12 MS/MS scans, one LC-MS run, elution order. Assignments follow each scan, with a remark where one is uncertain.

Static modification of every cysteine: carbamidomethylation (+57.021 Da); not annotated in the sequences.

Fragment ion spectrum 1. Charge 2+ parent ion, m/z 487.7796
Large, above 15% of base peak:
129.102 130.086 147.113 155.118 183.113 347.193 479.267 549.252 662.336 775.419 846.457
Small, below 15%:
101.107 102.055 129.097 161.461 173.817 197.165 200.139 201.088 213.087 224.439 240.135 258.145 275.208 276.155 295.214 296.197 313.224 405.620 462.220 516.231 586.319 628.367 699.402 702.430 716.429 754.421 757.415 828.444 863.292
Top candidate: KALISDAEK
Conf.: 0.99
Bonds covered: 8 of 8 | Measured neutral mass: 973.545 Da | Order not fixed by the main ion series: none
Assigned peaks:
a1: 101.11
imm(E): 102.06
y1-H2O: 129.10
y1-NH3: 130.09
y1: 147.11
b2-NH3: 183.11
b2: 200.14
int AE: 201.09
y2-H2O: 258.15
y2: 276.16
b3-H2O: 295.21
b3-NH3: 296.20
b3: 313.22
y3: 347.19
y4: 462.22
prec-NH3++: 479.27
y5: 549.25
b6: 628.37
y6: 662.34
b7: 699.40
y7-H2O: 757.42
y7: 775.42
b8: 828.44
y8: 846.46

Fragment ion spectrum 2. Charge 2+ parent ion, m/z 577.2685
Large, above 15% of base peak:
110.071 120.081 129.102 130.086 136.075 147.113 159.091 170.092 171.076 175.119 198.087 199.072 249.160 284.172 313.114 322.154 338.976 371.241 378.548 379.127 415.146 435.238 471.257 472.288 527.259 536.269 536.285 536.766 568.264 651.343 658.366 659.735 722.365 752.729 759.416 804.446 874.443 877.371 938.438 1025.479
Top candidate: QSDTWTIM(ox)R
Conf.: 0.99
Bonds covered: 7 of 8 | Measured neutral mass: 1152.522 Da | Order not fixed by the main ion series: D3-T4
Assigned peaks:
imm(W): 159.09
y1: 175.12
b2-H2O: 198.09
b2-NH3: 199.07
b3-H2O: 313.11
y2: 322.15
y3-CH4SO: 371.24
b4-NH3: 415.15
y3: 435.24
y4-CH4SO: 472.29
y4: 536.29
prec-H2O++: 568.26
y5-CH4SO: 658.37
y5: 722.37
y6-CH4SO: 759.42
y7-CH4SO: 874.44
y7: 938.44
y8: 1025.48

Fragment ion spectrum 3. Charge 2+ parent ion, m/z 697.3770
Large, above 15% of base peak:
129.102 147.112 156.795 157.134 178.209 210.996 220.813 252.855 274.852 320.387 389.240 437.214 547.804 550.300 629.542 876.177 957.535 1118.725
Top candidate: GELHIQNVNLEK
Conf.: 0.90
Bonds covered: 5 of 11 | Measured neutral mass: 1392.739 Da | Order not fixed by the main ion series: G1-L3, Q6-N9, L10-E11
Assigned peaks:
y1-H2O: 129.10
y1: 147.11
y3: 389.24
b4: 437.21
y9++: 547.80
b5: 550.30
y8: 957.54

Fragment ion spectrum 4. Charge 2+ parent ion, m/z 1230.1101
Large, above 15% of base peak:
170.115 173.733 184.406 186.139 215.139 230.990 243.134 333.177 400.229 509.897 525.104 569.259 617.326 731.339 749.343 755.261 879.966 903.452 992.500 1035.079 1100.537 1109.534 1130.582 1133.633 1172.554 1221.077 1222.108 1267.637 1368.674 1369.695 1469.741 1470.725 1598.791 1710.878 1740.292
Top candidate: ELYASNALQTTHNLSAQGNLGEK
Conf.: 0.90
Bonds covered: 9 of 22 | Measured neutral mass: 2458.206 Da | Order not fixed by the main ion series: E1-L2, Y3-A7, L8-Q9, N13-L14, S15-Q17, G18-L20, G21-K23
Assigned peaks:
a2: 215.14
b2: 243.13
y3: 333.18
y6: 617.33
b7-H2O: 731.34
b7: 749.34
y9: 903.45
y21-NH3++: 1100.54
y11: 1130.58
y12: 1267.64
y13: 1368.67
y14: 1469.74
y16: 1710.88

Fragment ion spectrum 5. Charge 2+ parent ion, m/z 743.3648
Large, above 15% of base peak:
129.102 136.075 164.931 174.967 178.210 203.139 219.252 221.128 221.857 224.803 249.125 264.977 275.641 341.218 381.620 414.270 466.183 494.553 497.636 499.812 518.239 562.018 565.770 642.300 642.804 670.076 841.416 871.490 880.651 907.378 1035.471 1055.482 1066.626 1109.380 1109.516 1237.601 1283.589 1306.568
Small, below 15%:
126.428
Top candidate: TFKDERYDLDLA
Conf.: 0.90
Bonds covered: 4 of 11 | Measured neutral mass: 1484.715 Da | Order not fixed by the main ion series: T1-F2, D4-D8, L9-D10, L11-A12
Assigned peaks:
imm(Y): 136.08
y2: 203.14
a2: 221.13
b2: 249.13
b10++: 642.30
b10++ isotope: 642.80
b8: 1055.48
y9: 1109.52
y10: 1237.60
b10: 1283.59

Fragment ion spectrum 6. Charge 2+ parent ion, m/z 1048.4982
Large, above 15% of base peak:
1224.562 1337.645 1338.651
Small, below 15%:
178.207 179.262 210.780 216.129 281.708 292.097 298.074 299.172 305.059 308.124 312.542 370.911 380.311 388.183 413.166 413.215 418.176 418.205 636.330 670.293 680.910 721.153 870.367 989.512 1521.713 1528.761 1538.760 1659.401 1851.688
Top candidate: AGIDDSTVLPSGIAEHDENR
Conf.: 0.90
Bonds covered: 5 of 19 | Measured neutral mass: 2094.982 Da | Order not fixed by the main ion series: A1-V8, P10-I13, A14-E15, H16-D17, E18-R20
Assigned peaks:
y3: 418.21
y5: 670.29
y7: 870.37
y11: 1224.56
y12: 1337.65
y12 isotope: 1338.65

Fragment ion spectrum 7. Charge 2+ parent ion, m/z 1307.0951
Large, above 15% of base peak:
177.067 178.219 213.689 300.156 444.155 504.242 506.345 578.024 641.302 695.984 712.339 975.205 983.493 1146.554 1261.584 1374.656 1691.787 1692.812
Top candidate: IEGAGM(ox)AFESETIDYGTIAHNADGK
Conf.: 0.90
Bonds covered: 9 of 24 | Measured neutral mass: 2612.176 Da | Order not fixed by the main ion series: I1-G3, A4-E9, S10-T12, G16-I18, N21-K25
Assigned peaks:
b3: 300.16
y5: 504.24
y6: 641.30
y7: 712.34
y10: 983.49
y11: 1146.55
y12: 1261.58
y13: 1374.66
y16: 1691.79

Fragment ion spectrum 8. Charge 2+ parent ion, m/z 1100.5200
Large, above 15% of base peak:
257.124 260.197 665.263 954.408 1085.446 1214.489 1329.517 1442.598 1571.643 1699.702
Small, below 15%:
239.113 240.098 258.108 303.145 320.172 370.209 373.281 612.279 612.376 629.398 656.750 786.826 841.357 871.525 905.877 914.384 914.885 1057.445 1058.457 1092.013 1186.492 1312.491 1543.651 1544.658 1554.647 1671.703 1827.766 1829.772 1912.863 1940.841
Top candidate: YRYENNNMEDLEQQLIK
Conf.: 0.99
Bonds covered: 11 of 16 | Measured neutral mass: 2199.025 Da | Order not fixed by the main ion series: Y1-R2, Y3-E4, I16-K17
Assigned peaks:
int EQ-H2O: 240.10
int QQ: 257.12
int EQ: 258.11
y2: 260.20
b2-NH3: 303.15
b2: 320.17
int QQL: 370.21
y3: 373.28
b4: 612.28
y5-NH3: 612.38
y5: 629.40
b10-NH3++: 656.75
b10++: 665.26
b13-H2O++: 841.36
y7: 871.53
b14-NH3++: 905.88
b14++: 914.38
b14++ isotope: 914.89
b7: 954.41
a8: 1057.45
a8 isotope: 1058.46
b8: 1085.45
prec-NH3++: 1092.01
a9: 1186.49
b9: 1214.49
b10-NH3: 1312.49
b10: 1329.52
b11: 1442.60
a12: 1543.65
a12 isotope: 1544.66
b12: 1571.64
a13: 1671.70
b13: 1699.70
b14: 1827.77
b15: 1940.84

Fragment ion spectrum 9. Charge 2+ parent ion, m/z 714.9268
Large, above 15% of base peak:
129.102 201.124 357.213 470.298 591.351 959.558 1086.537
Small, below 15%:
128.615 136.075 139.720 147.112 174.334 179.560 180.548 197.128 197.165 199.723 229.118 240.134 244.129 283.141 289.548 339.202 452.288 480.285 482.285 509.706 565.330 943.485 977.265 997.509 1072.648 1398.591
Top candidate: LDKIPSLAPVFTK
Conf.: 0.90
Bonds covered: 5 of 12 | Measured neutral mass: 1427.839 Da | Order not fixed by the main ion series: L1-D2, P5-A8, P9-T12
Assigned peaks:
y1-H2O: 129.10
y1: 147.11
int PV: 197.13
a2: 201.12
b2: 229.12
int DK: 244.13
b3-H2O: 339.20
b3: 357.21
b4-H2O: 452.29
b4: 470.30
y9++: 480.29
y5: 591.35
y9: 959.56
y10: 1072.65

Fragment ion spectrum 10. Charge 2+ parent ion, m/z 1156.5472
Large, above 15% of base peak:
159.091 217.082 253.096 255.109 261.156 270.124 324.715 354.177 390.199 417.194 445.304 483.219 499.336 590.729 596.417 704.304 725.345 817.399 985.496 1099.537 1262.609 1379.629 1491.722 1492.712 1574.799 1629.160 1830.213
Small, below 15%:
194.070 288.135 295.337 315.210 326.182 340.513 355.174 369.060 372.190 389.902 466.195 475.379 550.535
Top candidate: WTFASEVTQYNPAGQEIENK
Conf.: 0.90
Bonds covered: 8 of 19 | Measured neutral mass: 2311.080 Da | Order not fixed by the main ion series: W1-T2, F3-V7, T8-Q9, P12-A13, G14-I17, N19-K20
Assigned peaks:
imm(W): 159.09
int SE: 217.08
y2: 261.16
b2-H2O: 270.12
b2: 288.14
int PAGQ: 354.18
y3-H2O: 372.19
y3: 390.20
b3-H2O: 417.19
int PAGQE: 483.22
b6-H2O: 704.30
y7: 817.40
y9: 985.50
y10: 1099.54
y11: 1262.61
y13: 1491.72

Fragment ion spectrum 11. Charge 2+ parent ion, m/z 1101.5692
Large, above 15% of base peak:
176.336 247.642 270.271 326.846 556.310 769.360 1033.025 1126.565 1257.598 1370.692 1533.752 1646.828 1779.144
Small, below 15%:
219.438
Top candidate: ALGTNVIYLMPIFPHGTDSR
Conf.: 0.90
Bonds covered: 6 of 19 | Measured neutral mass: 2201.124 Da | Order not fixed by the main ion series: A1-V6, P11-F13, P14-R20
Assigned peaks:
b6: 556.31
y7: 769.36
y10: 1126.57
y11: 1257.60
y12: 1370.69
y13: 1533.75
y14: 1646.83

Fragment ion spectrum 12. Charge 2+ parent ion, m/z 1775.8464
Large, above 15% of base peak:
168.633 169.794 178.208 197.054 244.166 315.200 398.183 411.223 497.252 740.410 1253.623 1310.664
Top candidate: DLLSFYEYDGDNGPVVQGSALGGLNNDPNWVPK
Conf.: 0.60
Measured neutral mass: 3549.678 Da
Assigned peaks:
y2: 244.17
int PNW: 398.18
b4-H2O: 411.22
int PNWV: 497.25
y6: 740.41
y11: 1253.62
y12: 1310.66

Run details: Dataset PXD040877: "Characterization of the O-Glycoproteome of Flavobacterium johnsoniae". The sample was prepared from Flavobacterium johnsoniae UW101. For digestion, trypsin was used. Instrument = Orbitrap Fusion Lumos.